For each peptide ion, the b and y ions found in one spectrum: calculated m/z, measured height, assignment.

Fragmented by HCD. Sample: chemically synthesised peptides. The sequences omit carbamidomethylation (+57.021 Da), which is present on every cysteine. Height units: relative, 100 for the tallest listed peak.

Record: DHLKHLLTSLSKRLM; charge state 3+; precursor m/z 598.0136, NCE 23
150.058 21 y1
253.093 64 b2
366.177 29 b3
372.711 7 b6²⁺
419.243 7 y3
429.253 57 b7²⁺
468.271 14 y8²⁺
479.777 29 b8²⁺
494.272 14 b4
523.293 21 b9²⁺
579.835 43 b10²⁺
623.351 14 b11²⁺
634.370 50 y5
649.884 57 y11²⁺
687.399 7 b12²⁺
713.932 64 y12²⁺
770.474 100 y13²⁺
834.487 14 y7
935.534 29 y8

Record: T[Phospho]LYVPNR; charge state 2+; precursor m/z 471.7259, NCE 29
175.119 8 y1
289.162 2 y2
295.105 3 b2
324.677 1 y5²⁺
381.219 2 y6²⁺
386.215 73 y3
458.169 4 b3
485.283 92 y4
648.346 100 y5
761.430 36 y6

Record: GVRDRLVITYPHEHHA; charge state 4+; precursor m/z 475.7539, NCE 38
157.097 5 b2
227.114 55 y2
292.667 14 b5²⁺
313.198 4 b3
315.641 8 y5²⁺
349.209 4 b6²⁺
364.173 37 y3
398.743 26 b7²⁺
428.225 9 b4
455.285 37 b8²⁺
469.933 5 b12³⁺
493.215 12 y4
505.809 81 b9²⁺
512.948 7 b13³⁺
558.634 13 b14³⁺
584.326 3 b5
587.341 100 b10²⁺
630.274 14 y5
635.867 16 b11²⁺
704.396 27 b12²⁺
727.327 12 y6
768.918 25 b13²⁺

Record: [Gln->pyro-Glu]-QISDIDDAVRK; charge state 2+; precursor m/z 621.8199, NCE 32
147.113 1 y1
225.123 27 b2
303.214 1 y2
312.155 33 b3
352.190 3 y6²⁺
408.732 58 y7²⁺
427.182 14 b4
466.246 33 y8²⁺
473.319 2 y4
509.762 100 y9²⁺
566.304 4 y10²⁺
588.346 3 y5
703.373 2 y6
816.457 47 y7
931.484 26 y8
1018.516 26 y9

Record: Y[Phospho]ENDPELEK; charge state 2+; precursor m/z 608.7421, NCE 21
147.113 24 y1
276.155 25 y2
373.080 76 b2
389.239 15 y3
487.122 10 b3
487.227 2 y8²⁺
518.282 3 y4
602.149 45 b4
615.335 90 y5
699.202 2 b5
730.362 35 y6
828.245 7 b6
844.405 100 y7
941.329 16 b7
973.447 7 y8
1070.371 21 b8

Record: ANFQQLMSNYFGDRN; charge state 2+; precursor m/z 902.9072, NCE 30
133.061 8 y1
186.087 72 b2
289.162 31 y2
333.156 46 b3
404.189 35 y3
461.210 80 y4
589.273 25 b5
608.279 57 y5
702.357 18 b6
771.342 32 y6
885.385 33 y7
972.417 98 y8
1103.458 100 y9
1216.542 91 y10
1344.600 59 y11
1472.659 15 y12

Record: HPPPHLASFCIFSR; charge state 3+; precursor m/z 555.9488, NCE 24
175.119 2 y1
235.119 14 b2
262.151 4 y2
283.645 42 b5²⁺
340.187 47 b6²⁺
341.671 3 y5²⁺
375.706 44 b7²⁺
409.219 11 y3
415.205 3 y6²⁺
419.222 18 b8²⁺
429.224 8 b4
458.721 2 y7²⁺
492.756 3 b9²⁺
494.239 1 y8²⁺
522.303 13 y4
550.781 6 y9²⁺
566.283 25 b5
572.771 10 b10²⁺
619.311 3 y10²⁺
629.313 4 b11²⁺
667.837 7 y11²⁺
679.367 1 b6
682.334 21 y5
702.848 2 b12²⁺
716.364 32 y12²⁺
750.405 1 b7
764.890 100 y13²⁺
829.403 12 y6
916.435 34 y7
987.472 28 y8
1100.556 6 y9
1334.667 1 y11

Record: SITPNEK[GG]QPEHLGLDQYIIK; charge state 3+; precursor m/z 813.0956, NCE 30
147.113 20 y1
201.123 76 b2
260.197 22 y2
302.171 28 b3
373.281 7 y3
531.813 5 y9²⁺
536.344 4 y4
600.343 16 y10²⁺
664.403 14 y5
713.390 85 y12²⁺
779.430 10 y6
898.489 17 y14²⁺
949.535 41 y8
963.010 17 y15²⁺
1012.506 5 b8
1020.031 24 y16²⁺
1062.619 18 y9
1068.558 100 y17²⁺
1119.082 28 y18²⁺
1199.678 9 y10
1425.774 20 y12

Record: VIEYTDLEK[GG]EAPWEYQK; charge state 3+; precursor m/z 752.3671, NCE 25
147.113 6 y1
213.160 56 b2
275.171 6 y2
342.202 18 b3
425.708 18 y6²⁺
438.235 15 y3
461.227 3 y7²⁺
505.266 3 b4
567.277 9 y4
603.306 1 b9²⁺
606.313 1 b5
646.817 9 y9²⁺
667.827 3 b10²⁺
703.346 5 b11²⁺
711.338 4 y10²⁺
721.340 4 b6
753.357 10 y5
767.880 8 y11²⁺
825.394 9 y12²⁺
834.424 4 b7
850.409 87 y6
875.918 20 y13²⁺
921.446 31 y7
957.449 35 y14²⁺
963.467 5 b8
1021.971 100 y15²⁺
1050.489 22 y8
1078.513 11 y16²⁺
1292.627 9 y9
1405.685 2 b11
1421.670 6 y10
1534.754 2 y11
1649.781 2 y12

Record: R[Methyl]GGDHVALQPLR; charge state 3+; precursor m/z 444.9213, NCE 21
175.119 5 y1
269.130 69 b5²⁺
313.703 4 y5²⁺
318.664 85 b6²⁺
354.183 79 b7²⁺
385.256 33 y3
398.756 7 y7²⁺
400.194 10 b4
410.725 26 b8²⁺
467.285 5 y8²⁺
474.754 34 b9²⁺
513.314 29 y4
523.281 2 b10²⁺
537.253 66 b5
626.398 47 y5
636.321 3 b6
697.436 100 y6
707.358 3 b7
796.504 11 y7
820.442 2 b8

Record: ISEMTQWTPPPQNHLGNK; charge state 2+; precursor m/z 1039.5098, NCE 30
201.123 2 b2
261.156 2 y2
318.177 4 y3
330.166 5 b3
431.261 2 y4
461.206 2 b4
551.294 2 y10²⁺
562.254 2 b5
568.320 5 y5
682.363 5 y6
690.313 5 b6
810.422 1 y7
876.392 5 b7
907.474 13 y8
977.440 6 b8
1004.527 22 y9
1101.580 100 y10
1202.628 15 y11
1388.707 2 y12

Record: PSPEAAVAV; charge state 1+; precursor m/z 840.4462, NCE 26
185.092 2 b2
411.187 21 b4
482.225 27 b5
553.262 77 b6
652.330 100 b7
656.361 36 y7
723.367 59 b8
743.393 1 y8

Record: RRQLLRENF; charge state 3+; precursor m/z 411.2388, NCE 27
157.108 56 b2²⁺
166.086 100 y1
221.138 60 b3²⁺
277.680 20 b4²⁺
280.129 4 y2
313.210 20 b2
334.222 56 b5²⁺
412.272 24 b6²⁺
476.794 44 b7²⁺
533.815 12 b8²⁺
565.273 32 y4
678.357 48 y5
791.441 44 y6
919.500 32 y7